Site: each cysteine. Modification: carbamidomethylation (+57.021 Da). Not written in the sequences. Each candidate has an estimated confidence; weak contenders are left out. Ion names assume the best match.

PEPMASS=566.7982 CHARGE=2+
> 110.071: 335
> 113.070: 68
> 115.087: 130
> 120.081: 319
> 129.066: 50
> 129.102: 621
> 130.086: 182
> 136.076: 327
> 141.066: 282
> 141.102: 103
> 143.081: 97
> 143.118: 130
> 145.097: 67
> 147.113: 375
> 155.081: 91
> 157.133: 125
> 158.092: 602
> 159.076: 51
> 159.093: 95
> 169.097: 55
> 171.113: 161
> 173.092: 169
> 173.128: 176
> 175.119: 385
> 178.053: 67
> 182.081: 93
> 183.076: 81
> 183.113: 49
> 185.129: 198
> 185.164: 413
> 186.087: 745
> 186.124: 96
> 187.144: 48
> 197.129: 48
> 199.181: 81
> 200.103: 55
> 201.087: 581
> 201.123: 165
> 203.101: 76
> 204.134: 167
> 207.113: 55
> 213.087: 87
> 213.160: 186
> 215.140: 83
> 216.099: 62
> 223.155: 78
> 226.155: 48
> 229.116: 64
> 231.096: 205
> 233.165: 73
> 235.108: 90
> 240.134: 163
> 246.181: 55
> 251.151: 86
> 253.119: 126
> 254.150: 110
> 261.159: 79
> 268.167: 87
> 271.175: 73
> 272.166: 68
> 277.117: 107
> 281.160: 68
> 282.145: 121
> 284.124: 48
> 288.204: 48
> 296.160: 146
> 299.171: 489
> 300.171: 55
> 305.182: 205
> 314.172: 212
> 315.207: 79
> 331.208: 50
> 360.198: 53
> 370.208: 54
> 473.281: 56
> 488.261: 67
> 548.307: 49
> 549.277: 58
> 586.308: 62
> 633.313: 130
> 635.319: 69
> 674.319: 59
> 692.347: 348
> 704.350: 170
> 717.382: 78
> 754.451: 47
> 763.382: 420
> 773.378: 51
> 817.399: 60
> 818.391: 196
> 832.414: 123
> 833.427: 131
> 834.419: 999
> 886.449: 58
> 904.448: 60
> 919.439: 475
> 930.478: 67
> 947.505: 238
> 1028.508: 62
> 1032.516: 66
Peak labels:
y1 175.119
y3 360.198
y4 488.261
y5 635.319
y6 692.347
y7 763.382
y8 834.419
y9 947.505
b2 186.087
b3 299.171
b4 370.208
y8-NH3 817.399
y9-NH3 930.478
b3-H2O 281.160
b3-NH3 282.145
a2 158.092
a3 271.175
int(AAG) 200.103
imm(F) 120.081
Sequence: NAIAAGFQGQR [more likely than not]; NALAAGFQGQR [less likely]
I/L variants: identical fragment masses.
Precursor neutral mass: 1131.582 Da

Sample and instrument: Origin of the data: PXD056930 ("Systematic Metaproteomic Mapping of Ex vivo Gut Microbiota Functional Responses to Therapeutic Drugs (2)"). The peptides come from proteins digested with trypsin. The mass spectrometer used was Orbitrap Exploris 480, with HCD as the fragmentation method.